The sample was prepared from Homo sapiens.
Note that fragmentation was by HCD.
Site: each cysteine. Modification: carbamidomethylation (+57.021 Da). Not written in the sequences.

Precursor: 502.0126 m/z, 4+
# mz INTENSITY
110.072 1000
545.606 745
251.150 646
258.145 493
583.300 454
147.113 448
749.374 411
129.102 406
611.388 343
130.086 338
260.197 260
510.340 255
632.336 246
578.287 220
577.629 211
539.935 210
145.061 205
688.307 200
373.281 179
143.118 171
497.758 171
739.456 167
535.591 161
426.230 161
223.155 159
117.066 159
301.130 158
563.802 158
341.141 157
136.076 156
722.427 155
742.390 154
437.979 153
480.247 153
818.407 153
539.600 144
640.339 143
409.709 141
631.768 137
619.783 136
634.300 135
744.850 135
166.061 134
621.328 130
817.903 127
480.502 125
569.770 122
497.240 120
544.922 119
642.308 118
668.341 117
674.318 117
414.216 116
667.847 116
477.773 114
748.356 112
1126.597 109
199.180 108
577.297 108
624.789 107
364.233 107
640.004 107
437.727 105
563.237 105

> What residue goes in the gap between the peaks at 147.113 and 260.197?
A residue mass of 113.084, that of leucine or isoleucine (L/I), matches the observed gap of 113.084.

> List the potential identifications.
SGILHYAHGDSQQTHLLK, confident, 99%

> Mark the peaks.
H immonium (110.072), a(2) (117.066), y(1)-H2O (129.102), y(1)-NH3 (130.086), Y immonium (136.076), b(2) (145.061), y(1) (147.113), internal LH-CO (223.155), internal LH (251.150), b(3) (258.145), y(2) (260.197), internal HY (301.130), internal ILH (364.233), y(3) (373.281), internal LHY (414.216), y(15)^4+ (437.727), y(15)^4+ 13C (437.979), y(8)^2+ (477.773), precursor-NH3^4+ (497.758), y(4) (510.340), b(15)^3+ (544.922), y(14)^3+ (545.606), y(10)^2+ (563.802), b(11)^2+ (569.770), y(15)^3+ (583.300), y(5) (611.388), b(12)-H2O^2+ (624.789), y(17)^3+ (640.004), y(17)^3+ 13C (640.339), y(12)^2+ (667.847), y(6)-NH3 (722.427), b(7) (742.390), b(14)^2+ (748.356), y(13)^2+ (749.374), y(14)^2+ (817.903), y(14)^2+ 13C (818.407), y(10) (1126.597)